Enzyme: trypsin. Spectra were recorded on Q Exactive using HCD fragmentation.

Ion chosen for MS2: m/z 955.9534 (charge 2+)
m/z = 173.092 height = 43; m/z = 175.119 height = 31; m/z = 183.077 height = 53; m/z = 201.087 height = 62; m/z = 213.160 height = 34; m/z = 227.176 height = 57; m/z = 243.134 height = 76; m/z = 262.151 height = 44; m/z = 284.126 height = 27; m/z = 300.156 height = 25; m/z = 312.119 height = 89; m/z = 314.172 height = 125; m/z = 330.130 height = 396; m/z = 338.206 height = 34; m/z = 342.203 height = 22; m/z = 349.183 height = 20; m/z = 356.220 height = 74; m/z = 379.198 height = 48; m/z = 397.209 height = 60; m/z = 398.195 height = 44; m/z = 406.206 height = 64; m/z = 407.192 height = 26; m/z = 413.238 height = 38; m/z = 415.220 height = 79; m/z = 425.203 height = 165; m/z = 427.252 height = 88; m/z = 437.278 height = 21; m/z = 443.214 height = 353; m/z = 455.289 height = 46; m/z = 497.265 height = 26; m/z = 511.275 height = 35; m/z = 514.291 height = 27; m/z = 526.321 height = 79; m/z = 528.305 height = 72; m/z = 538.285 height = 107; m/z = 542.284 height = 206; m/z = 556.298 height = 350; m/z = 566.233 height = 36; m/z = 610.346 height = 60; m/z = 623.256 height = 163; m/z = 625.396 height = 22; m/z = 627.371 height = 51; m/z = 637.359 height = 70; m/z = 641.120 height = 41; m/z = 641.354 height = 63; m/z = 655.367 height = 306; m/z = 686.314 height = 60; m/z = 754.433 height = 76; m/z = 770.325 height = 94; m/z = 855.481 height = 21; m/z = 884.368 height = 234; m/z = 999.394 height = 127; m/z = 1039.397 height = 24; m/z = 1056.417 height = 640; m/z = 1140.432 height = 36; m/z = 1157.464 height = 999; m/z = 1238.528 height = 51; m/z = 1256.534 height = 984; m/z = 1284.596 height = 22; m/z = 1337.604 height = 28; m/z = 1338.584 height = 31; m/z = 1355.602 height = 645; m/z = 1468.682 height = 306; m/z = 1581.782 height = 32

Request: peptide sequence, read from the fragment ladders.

Given a precursor m/z of 955.9534 and a charge of 2+, the neutral mass equals 1909.892 Da.

Reading from the C-terminal end, the y series starts at water plus a proton (19.018):
y1 175.119: +156.101 = R
y2 262.151: +87.032 = S
y3 349.183: +87.032 = S
y4 406.206: +57.023 = G
y5 566.233: +160.027 = C(+57.02)
y6 623.256: +57.023 = G
y7 770.325: +147.069 = F
y8 884.368: +114.043 = N
y9 999.394: +115.026 = D
y10 1056.417: +57.023 = G
y11 1157.464: +101.047 = T
y12 1256.534: +99.070 = V
y13 1355.602: +99.068 = V
y14 1468.682: +113.080 = L/I
y15 1581.782: +113.100 = L/I
Delta mass, final y ion to intact peptide (MH+): 329.12 = an unread stretch

Reading from the N-terminal end, the b series starts at a proton (1.007):
b2 201.087: +200.080 = a gap that may be A + E (this step gives no order)
b3 330.130: +129.043 = E
b4 443.214: +113.084 = L/I
b5 556.298: +113.084 = L/I
b6 655.367: +99.069 = V
b7 754.433: +99.066 = V
b8 855.481: +101.048 = T

These steps get as far as [200.080 Da]ELLVVTGDNFGC(+57.02)GSSR, leaving the gaps open. Each L may be isoleucine.

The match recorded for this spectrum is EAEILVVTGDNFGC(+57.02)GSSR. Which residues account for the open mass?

The gap of 200.080 is EA, calculated 200.080.
Peptide mass: 1909.884 Da (calculated).

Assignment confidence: 99%
Labelled peaks: 1157.464 = y11; 1256.534 = y12; 1355.602 = y13; 1056.417 = y10; 330.130 = b3; 443.214 = b4; 556.298 = b5; 1468.682 = y14; 655.367 = b6; 884.368 = y8; 425.203 = b4-H2O; 623.256 = y6; 999.394 = y9; 314.172 = internal AEI; 538.285 = b5-H2O; 770.325 = y7; 312.119 = b3-H2O; 427.252 = internal AEIL; 415.220 = a4; 243.134 = internal EI; 754.433 = b7; 356.220 = internal EIL; 528.305 = a5; 637.359 = b6-H2O; 406.206 = y4; 201.087 = b2; 227.176 = internal IL; 183.077 = b2-H2O; 627.371 = a6; 1238.528 = y12-H2O; 455.289 = internal EILV; 262.151 = y2; 173.092 = a2; 566.233 = y5; 1140.432 = y11-NH3; 338.206 = internal EIL-H2O; 213.160 = internal LV; 1581.782 = y15; 1338.584 = y13-NH3; 175.119 = y1; 1039.397 = y10-NH3; 855.481 = b8; 349.183 = y3